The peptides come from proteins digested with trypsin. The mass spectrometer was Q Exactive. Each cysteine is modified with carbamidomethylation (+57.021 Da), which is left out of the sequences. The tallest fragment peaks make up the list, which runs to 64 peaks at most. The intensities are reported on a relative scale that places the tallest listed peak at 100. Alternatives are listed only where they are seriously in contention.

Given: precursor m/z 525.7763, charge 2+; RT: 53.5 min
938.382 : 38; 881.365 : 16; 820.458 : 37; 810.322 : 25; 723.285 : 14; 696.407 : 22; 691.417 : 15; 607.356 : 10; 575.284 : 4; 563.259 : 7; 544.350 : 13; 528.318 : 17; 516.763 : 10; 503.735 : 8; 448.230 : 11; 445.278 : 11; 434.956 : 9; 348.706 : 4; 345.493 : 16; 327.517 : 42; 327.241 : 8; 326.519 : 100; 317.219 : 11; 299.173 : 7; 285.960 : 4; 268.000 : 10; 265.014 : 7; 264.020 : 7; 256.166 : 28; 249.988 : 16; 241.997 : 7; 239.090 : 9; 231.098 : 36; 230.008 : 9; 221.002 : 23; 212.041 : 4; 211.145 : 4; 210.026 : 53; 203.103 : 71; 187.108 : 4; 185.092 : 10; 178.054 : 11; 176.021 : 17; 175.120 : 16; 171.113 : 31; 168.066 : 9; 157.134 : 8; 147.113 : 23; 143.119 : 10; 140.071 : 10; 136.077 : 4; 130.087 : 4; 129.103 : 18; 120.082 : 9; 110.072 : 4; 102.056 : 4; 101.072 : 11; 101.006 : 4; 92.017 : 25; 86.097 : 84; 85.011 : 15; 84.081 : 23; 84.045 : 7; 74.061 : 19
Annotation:
- y1, 147.113
- y3, 317.219
- y4, 445.278
- y5, 544.350
- y6, 691.417
- y7, 820.458
- b2, 231.098
- y1-H2O, 129.103
- y1-NH3, 130.087
- a1, 74.061
- a2, 203.103
- internal VQA, 299.173
- imm. E-H2O, 84.045
- imm. K-NH3, 84.081
- imm. Q, 101.072
- imm. E, 102.056
- imm. F, 120.082
Putative peptide: TEEFVQAVK
Certainty: 0.99
PTMs: none; Calculated mass: 1049.5393 Da; Share of listed intensity explained: 28%; Bond coverage: 6 of 8; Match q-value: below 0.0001; Residues the ladder does not order: T1-E2, A7-V8
Likely co-fragmented peptide: LGASCDWSR/2 at m/z 526.24, with b2 171.113, y1 175.120, y3 448.230, y4 563.259, y5 723.285, y6 810.322, y7 881.365, y8 938.382